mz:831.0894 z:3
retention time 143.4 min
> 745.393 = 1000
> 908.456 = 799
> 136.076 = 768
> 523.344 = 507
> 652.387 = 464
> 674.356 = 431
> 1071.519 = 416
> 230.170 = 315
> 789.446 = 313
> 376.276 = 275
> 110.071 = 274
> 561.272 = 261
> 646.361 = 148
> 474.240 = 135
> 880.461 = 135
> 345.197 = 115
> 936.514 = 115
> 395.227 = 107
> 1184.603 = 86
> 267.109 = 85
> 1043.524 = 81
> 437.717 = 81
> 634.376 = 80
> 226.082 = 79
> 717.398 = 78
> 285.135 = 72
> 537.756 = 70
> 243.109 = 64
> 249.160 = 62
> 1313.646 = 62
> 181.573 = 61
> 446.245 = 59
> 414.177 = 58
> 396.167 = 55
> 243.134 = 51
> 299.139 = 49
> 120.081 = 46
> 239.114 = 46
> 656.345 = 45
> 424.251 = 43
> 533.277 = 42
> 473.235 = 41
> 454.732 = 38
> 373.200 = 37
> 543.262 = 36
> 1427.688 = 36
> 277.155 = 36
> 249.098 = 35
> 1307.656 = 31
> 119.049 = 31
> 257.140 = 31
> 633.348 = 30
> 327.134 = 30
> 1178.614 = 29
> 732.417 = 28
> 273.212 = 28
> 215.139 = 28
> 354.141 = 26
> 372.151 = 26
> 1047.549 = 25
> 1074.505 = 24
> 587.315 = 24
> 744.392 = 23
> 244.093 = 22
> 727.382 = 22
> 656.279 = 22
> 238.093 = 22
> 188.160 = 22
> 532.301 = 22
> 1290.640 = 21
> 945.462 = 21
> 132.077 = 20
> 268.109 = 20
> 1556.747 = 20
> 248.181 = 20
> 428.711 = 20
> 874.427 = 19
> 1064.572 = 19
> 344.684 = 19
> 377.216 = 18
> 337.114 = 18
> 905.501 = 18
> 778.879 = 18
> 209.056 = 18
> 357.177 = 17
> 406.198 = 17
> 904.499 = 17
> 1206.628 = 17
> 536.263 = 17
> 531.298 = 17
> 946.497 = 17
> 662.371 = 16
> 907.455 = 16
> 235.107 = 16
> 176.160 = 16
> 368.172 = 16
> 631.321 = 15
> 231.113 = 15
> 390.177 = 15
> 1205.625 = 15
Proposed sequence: [TMT6plex]-DESLAYYIENQFHEFK[TMT6plex], very high
Modified residues: a TMT 6/10/11-plex tag on the N-terminus and a TMT 6/10/11-plex tag on K16 | Chemical formula: C110[13C]8H169N23[15N]2O34 | Calculated monoisotopic mass: 2490.2473 Da | Error: -0.4 ppm | Explained intensity: 88% | Bonds covered: 15 of 15 | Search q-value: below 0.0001 | Organism: Mus musculus | Neutral mass: 2490.246 Da
Interpreted peaks: 110.071 (Imm-H); 120.081 (Imm-F); 136.076 (Imm-Y); 215.139 (int(IE-CO)); 226.082 (int(EN-H2O)); 230.170 (tag ion); 235.107 (int(AY)); 239.114 (int(HE-CO)); 243.109 (int(NQ)); 243.134 (int(IE)); 244.093 (int(EN)); 249.098 (int(HE-H2O)); 249.160 (int(YI-CO)); 257.140 (int(FH-CO)); 267.109 (int(HE)); 277.155 (int(YI)); 285.135 (int(FH)); 299.139 (int(YY-CO)); 327.134 (int(YY)); 345.197 (b1); 354.141 (int(ENQ-H2O)); 357.177 (int(IEN)); 372.151 (int(ENQ)); 376.276 (y1); 390.177 (int(NQF)); 395.227 (y4++); 396.167 (int(FHE-H2O)); 406.198 (int(YIE)); 414.177 (int(FHE)); 446.245 (a2); 474.240 (b2); 523.344 (y2); 533.277 (a3); 543.262 (b3-H2O); 561.272 (b3); 634.376 (y3-H2O); 646.361 (a4); 652.387 (y3); 656.345 (b4-H2O); 674.356 (b4); 717.398 (a5); 727.382 (b5-H2O); 745.393 (b5); 789.446 (y4); 880.461 (a6); 908.456 (b6); 936.514 (y5); 1043.524 (a7); 1047.549 (y6-NH3); 1064.572 (y6); 1071.519 (b7); 1178.614 (y7); 1184.603 (b8); 1290.640 (y8-NH3); 1307.656 (y8); 1313.646 (b9); 1427.688 (b10)

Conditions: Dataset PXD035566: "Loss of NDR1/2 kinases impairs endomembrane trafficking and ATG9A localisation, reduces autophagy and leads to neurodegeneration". The material is from Mus musculus. Sample conditions: strain: C57BL/6J background; material: hippocampus; time: postnatal day 20; extract: total proteome (phospho-enrichment flow-through), high-pH reversed-phase fraction; tmt mix: 5 control and 5 Ndr1/2 double knockout hippocampi; fraction: high-pH fraction 4. The peptides come from proteins digested with trypsin. Which instrument and fragmentation? Orbitrap Eclipse and HCD.